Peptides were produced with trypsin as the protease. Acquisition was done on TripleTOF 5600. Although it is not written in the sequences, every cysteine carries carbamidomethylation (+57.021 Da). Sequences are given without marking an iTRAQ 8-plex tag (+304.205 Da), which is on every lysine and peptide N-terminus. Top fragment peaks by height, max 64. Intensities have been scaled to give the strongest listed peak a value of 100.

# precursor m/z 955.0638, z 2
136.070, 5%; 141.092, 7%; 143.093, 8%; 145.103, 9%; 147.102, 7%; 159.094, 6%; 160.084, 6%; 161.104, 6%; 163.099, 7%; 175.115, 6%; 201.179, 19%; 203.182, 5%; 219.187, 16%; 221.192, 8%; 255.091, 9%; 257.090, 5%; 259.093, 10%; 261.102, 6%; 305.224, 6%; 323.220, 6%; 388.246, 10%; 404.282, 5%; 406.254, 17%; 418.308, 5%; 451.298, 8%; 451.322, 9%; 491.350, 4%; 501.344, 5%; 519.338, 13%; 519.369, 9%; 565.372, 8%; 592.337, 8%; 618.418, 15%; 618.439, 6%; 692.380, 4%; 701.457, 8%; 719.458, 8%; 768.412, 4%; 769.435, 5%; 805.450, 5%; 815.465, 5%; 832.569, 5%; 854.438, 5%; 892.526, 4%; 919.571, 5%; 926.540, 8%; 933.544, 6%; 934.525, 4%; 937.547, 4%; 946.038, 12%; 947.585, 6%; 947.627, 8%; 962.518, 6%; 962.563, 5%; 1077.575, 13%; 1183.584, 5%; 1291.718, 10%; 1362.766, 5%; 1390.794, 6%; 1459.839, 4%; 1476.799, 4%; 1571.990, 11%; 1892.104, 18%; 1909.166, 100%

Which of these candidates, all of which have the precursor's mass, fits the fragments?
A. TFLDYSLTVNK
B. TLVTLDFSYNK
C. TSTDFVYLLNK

B fits best.

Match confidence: 99%
Assigned peaks:
406.254: b1
451.322: y1
491.350: a2
501.344: b2-H2O
519.338: b2
565.372: y2
618.418: b3
701.457: b4-H2O
719.458: b4
815.465: y4
946.038: p-H2O++
947.585: b6
962.518: y5
1077.575: y6
1291.718: y8